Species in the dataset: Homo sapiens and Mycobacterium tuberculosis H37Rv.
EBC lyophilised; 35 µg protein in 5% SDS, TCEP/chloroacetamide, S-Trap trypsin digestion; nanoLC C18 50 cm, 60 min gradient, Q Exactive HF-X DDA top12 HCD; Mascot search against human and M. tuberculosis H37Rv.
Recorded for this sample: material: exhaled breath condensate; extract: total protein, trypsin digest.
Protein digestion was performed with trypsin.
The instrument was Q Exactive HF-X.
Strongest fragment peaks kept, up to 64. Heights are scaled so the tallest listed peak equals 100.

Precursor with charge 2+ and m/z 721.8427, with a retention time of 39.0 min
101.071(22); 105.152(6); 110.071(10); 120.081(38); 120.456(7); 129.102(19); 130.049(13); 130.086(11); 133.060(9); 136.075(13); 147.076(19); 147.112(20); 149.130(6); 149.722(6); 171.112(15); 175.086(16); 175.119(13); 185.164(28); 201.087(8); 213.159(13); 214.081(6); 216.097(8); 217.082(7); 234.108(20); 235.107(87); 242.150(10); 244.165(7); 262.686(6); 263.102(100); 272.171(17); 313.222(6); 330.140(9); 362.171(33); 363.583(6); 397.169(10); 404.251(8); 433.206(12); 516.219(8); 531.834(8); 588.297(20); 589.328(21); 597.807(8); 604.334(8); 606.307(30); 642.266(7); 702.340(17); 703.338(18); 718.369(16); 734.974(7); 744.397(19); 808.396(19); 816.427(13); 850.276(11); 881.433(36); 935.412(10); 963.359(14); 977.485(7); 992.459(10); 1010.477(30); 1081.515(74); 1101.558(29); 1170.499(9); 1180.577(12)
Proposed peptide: DFVAEYEGQSAVK
Probability correct: 0.99
Modified residues: none; Formula: C64H95N15O23; Share of listed intensity explained: 54%; Taxon: Mycobacterium tuberculosis; Observed mass: 1441.671 Da
Ions assigned:
101.071(22) "immonium Q"; 105.152(6) "?"; 110.071(10) "?"; 120.081(38) "immonium F"; 120.456(7) "?"; 129.102(19) "y1-H2O"; 130.049(13) "?"; 130.086(11) "y1-NH3"; 133.060(9) "?"; 136.075(13) "immonium Y"; 147.076(19) "?"; 147.112(20) "y1"; 149.130(6) "?"; 149.722(6) "?"; 171.112(15) "VA internal"; 175.086(16) "?"; 175.119(13) "?"; 185.164(28) "?"; 201.087(8) "AE internal"; 213.159(13) "?"; 214.081(6) "?"; 216.097(8) "QS internal"; 217.082(7) "?"; 234.108(20) "?"; 235.107(87) "a2"; 242.150(10) "?"; 244.165(7) "?"; 262.686(6) "?"; 263.102(100) "b2"; 272.171(17) "?"; 313.222(6) "?"; 330.140(9) "?"; 362.171(33) "b3"; 363.583(6) "?"; 397.169(10) "?"; 404.251(8) "y4"; 433.206(12) "b4"; 516.219(8) "?"; 531.834(8) "?"; 588.297(20) "?"; 589.328(21) "y6"; 597.807(8) "?"; 604.334(8) "?"; 606.307(30) "?"; 642.266(7) "?"; 702.340(17) "?"; 703.338(18) "?"; 718.369(16) "y7"; 734.974(7) "?"; 744.397(19) "?"; 808.396(19) "?"; 816.427(13) "?"; 850.276(11) "?"; 881.433(36) "y8"; 935.412(10) "?"; 963.359(14) "?"; 977.485(7) "?"; 992.459(10) "y9-H2O"; 1010.477(30) "y9"; 1081.515(74) "y10"; 1101.558(29) "?"; 1170.499(9) "?"; 1180.577(12) "y11"